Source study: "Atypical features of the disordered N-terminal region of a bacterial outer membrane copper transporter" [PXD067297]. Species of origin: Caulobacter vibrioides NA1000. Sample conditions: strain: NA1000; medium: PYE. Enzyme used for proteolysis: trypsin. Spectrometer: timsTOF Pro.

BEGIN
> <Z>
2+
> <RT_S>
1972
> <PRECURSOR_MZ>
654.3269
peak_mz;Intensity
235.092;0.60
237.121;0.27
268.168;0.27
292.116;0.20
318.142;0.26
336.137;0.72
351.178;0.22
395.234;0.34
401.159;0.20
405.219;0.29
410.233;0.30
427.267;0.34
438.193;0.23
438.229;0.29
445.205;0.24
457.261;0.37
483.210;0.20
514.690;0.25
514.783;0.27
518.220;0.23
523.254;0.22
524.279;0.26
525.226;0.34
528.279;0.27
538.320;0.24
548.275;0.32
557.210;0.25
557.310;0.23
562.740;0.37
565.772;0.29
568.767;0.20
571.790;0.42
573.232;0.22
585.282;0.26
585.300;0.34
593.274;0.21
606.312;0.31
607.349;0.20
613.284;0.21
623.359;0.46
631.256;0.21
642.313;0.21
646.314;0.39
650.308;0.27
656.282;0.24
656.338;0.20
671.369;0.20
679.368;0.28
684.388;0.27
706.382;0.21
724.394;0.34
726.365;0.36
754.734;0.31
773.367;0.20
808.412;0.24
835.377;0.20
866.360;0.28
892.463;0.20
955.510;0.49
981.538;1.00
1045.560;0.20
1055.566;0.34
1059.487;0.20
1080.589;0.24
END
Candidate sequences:
  VLAGNPATTFTSE 80%
  another sequence or form 20%
Measured neutral mass: 1306.639 Da
Fragment assignments:
  235.092 y_2
  336.137 y_3
  438.229 b_5-NH3
  483.210 y_4
  623.359 b_7
  706.382 b_8-H2O
  724.394 b_8
  808.412 b_9-NH3
  835.377 y_8-H2O
  1055.566 b_11-H2O